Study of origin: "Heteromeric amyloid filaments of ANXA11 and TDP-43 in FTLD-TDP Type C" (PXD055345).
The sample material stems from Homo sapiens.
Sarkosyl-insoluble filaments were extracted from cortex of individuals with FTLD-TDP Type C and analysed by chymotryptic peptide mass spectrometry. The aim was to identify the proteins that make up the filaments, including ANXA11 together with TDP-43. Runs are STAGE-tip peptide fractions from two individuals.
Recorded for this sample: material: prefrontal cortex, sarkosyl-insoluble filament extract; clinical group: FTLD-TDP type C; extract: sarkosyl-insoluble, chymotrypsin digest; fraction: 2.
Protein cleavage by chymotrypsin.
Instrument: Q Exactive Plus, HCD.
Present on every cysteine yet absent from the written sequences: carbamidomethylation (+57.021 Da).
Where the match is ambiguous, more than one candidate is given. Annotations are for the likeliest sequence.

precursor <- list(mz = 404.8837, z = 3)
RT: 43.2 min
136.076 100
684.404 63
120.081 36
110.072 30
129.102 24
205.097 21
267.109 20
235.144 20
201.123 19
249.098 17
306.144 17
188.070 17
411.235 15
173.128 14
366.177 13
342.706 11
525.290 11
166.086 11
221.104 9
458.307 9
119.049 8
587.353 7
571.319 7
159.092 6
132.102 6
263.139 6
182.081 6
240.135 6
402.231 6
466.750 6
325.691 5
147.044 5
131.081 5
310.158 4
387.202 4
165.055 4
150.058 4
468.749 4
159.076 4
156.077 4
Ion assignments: Imm-Y (136.076); y(6) (684.404); Imm-H (110.072); internal EH (267.109); a(2) (235.144); internal EH-H2O (249.098); y(7)++ (411.235); internal VEH (366.177); y(6)++ (342.706); y(9)++ (525.290); y(4) (458.307); y(5) (587.353); y(1) (132.102); b(2) (263.139); y(7)-H2O++ (402.231); y(8)-H2O++ (466.750)
Call: YVEHPEVARL
Match confidence: 99%
Alternative assignments: none
PTMs: none
Precursor error: -0.5 ppm
Share of listed intensity explained: 58%
From protein: Probable ATP-dependent RNA helicase DDX17 (DDX17, Q92841)
Organism: Homo sapiens
Stretches of unproven order: V7-R9